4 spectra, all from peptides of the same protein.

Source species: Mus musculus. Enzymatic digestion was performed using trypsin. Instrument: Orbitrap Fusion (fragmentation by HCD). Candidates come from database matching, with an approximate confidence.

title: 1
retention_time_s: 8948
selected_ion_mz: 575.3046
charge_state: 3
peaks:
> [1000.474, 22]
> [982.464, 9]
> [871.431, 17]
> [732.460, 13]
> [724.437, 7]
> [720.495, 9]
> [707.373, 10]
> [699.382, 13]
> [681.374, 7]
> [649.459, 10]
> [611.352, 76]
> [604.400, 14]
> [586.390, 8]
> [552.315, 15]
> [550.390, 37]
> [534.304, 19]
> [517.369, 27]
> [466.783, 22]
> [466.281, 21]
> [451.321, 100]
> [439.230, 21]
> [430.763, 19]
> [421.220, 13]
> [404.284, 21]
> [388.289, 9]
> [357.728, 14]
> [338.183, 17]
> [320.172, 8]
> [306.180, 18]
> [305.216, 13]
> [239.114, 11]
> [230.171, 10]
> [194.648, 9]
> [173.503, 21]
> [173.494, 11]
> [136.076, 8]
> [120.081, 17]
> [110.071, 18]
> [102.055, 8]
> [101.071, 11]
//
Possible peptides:
1. SLHTLFGDELC[Carbamidomethyl]K[TMTpro] [99%]
Identified fragments: 451.321 is y(1), 611.352 is y(2), 1000.474 is b(9), 439.230 is b(4), 534.304 is b(5)-H2O, 306.180 is y(2)++, 110.071 is H immonium, 871.431 is b(8), 120.081 is F immonium, 338.183 is b(3), 552.315 is b(5), 305.216 is intact tag, 421.220 is b(4)-H2O, 699.382 is b(6), 239.114 is internal-HT, 982.464 is b(9)-H2O, 102.055 is E immonium, 320.172 is b(3)-H2O, 681.374 is b(6)-H2O, 724.437 is y(3)

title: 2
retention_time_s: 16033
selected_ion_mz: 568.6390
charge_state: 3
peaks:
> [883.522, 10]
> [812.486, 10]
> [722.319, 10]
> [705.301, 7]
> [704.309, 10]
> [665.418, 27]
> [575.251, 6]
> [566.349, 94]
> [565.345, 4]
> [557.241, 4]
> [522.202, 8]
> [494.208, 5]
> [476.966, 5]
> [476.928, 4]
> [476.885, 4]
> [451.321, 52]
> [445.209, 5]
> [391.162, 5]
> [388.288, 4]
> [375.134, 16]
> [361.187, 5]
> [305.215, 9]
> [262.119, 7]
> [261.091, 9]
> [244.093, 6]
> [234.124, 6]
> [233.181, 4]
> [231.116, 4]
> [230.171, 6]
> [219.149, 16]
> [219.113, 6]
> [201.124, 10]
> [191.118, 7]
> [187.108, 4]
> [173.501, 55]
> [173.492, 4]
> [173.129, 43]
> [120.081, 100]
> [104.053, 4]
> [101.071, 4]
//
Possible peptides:
1. TVMENFVAFVDK[TMTpro] [99%]
Identified fragments: 120.081 is F immonium, 566.349 is y(2), 451.321 is y(1), 173.129 is a(2), 665.418 is y(3), 375.134 is internal-MEN, 883.522 is y(5), 722.319 is b(6), 201.124 is b(2), 704.309 is b(6)-H2O, 812.486 is y(4), 261.091 is internal-ME, 305.215 is intact tag, 522.202 is internal-MENF, 191.118 is internal-AF-CO, 262.119 is internal-NF, 575.251 is b(5), 234.124 is internal-NF-CO, 219.113 is internal-AF, 244.093 is internal-EN, 391.162 is internal-ENF, 361.187 is internal-NFV, 231.116 is internal-VM, 557.241 is b(5)-H2O, 104.053 is M immonium

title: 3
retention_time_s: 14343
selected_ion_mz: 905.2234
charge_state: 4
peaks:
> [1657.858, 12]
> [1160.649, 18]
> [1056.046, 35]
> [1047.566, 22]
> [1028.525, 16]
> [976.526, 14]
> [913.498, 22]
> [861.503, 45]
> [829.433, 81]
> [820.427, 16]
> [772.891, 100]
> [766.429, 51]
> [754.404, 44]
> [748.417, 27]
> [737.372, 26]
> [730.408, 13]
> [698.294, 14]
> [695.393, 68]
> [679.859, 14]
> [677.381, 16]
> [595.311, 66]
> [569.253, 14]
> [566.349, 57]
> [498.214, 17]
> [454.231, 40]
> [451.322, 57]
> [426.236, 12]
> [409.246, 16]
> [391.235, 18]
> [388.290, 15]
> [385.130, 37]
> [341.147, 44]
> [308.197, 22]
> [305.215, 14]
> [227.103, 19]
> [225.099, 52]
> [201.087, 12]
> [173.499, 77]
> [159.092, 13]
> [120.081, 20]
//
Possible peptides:
1. SHC[Carbamidomethyl]IAEVEK[TMTpro]DAIPENLPPLTADFAEDK[TMTpro] [99%]
Identified fragments: 772.891 is b(11)++, 829.433 is b(12)++, 695.393 is y(3), 595.311 is internal-PPLTAD, 451.322 is y(1), 566.349 is y(2), 225.099 is b(2), 766.429 is y(4), 341.147 is internal-PEN, 754.404 is y(11)++, 454.231 is internal-IPEN, 385.130 is b(3), 1056.046 is b(16)++, 748.417 is y(4)-H2O, 737.372 is b(10)++, 913.498 is y(5), 308.197 is internal-LPP, 120.081 is F immonium, 227.103 is internal-PE, 498.214 is b(4), 820.427 is b(12)-H2O++, 1028.525 is y(6), 409.246 is internal-PPLT, 677.381 is y(3)-H2O, 305.215 is intact tag, 679.859 is b(9)++, 569.253 is b(5), 698.294 is b(6), 1657.858 is b(12), 201.087 is internal-AE

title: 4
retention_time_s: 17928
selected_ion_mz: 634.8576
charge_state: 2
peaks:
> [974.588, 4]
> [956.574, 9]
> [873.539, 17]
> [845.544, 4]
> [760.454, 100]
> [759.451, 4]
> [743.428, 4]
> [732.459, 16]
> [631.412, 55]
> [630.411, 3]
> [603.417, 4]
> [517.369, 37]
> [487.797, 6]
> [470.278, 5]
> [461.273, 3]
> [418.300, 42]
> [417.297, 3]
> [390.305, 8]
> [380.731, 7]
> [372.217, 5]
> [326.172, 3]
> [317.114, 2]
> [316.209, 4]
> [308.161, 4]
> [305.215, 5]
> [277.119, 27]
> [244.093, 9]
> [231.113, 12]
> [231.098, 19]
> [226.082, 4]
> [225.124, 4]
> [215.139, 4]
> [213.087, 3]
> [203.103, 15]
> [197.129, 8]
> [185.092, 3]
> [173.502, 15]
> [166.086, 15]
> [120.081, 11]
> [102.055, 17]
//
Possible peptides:
1. [TMTpro]-LVNELTEF [99%]
Identified fragments: 760.454 is b(4), 631.412 is b(3), 418.300 is b(1), 517.369 is b(2), 277.119 is y(2)-H2O, 231.098 is internal-TE, 102.055 is E immonium, 873.539 is b(5), 732.459 is a(4), 203.103 is internal-TE-CO, 166.086 is y(1), 120.081 is F immonium, 956.574 is b(6)-H2O, 244.093 is internal-NE, 197.129 is internal-LT-H2O, 390.305 is a(1), 305.215 is intact tag, 845.544 is a(5), 974.588 is b(6), 215.139 is internal-LT, 226.082 is internal-NE-H2O, 603.417 is a(3), 743.428 is b(4)-NH3, 213.087 is internal-TE-H2O

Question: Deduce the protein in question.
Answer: Albumin (ALB, P02769, Bos taurus).

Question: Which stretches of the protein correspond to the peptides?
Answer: LVNELTEF (66-73), SLHTLFGDELCK (89-100), SHCIAEVEKDAIPENLPPLTADFAEDK (310-336), TVMENFVAFVDK (569-580).

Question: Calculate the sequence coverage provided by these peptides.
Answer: Of 607 residues, they cover 59 (10%).